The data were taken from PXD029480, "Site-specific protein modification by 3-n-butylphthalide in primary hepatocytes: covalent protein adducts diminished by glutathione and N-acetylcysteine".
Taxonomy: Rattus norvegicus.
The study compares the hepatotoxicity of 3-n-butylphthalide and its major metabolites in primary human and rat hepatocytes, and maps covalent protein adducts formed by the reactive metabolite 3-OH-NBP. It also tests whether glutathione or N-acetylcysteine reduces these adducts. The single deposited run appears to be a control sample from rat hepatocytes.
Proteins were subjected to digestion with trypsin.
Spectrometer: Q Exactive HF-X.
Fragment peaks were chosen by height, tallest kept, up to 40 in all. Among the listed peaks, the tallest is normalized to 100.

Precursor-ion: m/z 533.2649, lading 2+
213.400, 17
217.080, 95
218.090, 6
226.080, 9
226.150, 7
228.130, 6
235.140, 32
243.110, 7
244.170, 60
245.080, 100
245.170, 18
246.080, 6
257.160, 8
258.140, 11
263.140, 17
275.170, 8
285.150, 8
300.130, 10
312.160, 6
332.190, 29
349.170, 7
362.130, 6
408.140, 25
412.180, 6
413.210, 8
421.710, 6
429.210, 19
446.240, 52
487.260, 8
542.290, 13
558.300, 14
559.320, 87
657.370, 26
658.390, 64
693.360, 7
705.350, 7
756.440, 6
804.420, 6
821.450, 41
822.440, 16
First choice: DEYVINGQK
Reliability: confident, 99%
Modified residues: none; Molecular formula: C46H72N12O17; Calculated monoisotopic mass: 1064.5138 Da; Error: +1.3 ppm; Matched intensity: 66%; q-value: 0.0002; From protein: Medium-chain specific acyl-CoA dehydrogenase, mitochondrial (Acadm, P08503); Residues: 181-189; Organism: Rattus norvegicus; Precursor neutral mass: 1064.515 Da; Peptide ends: one end was not made by the enzyme
Interpreted peaks: {"y2": 275.17, "y3": 332.19, "y4": 446.24, "y5": 559.32, "y6": 658.39, "y7": 821.45, "b2": 245.08, "b3": 408.14, "y2-H2O": 257.16, "y2-NH3": 258.14, "y4-NH3": 429.21, "y5-NH3": 542.29, "y7-NH3": 804.42, "a2": 217.08, "YV internal": 263.14, "NGQ internal": 300.13}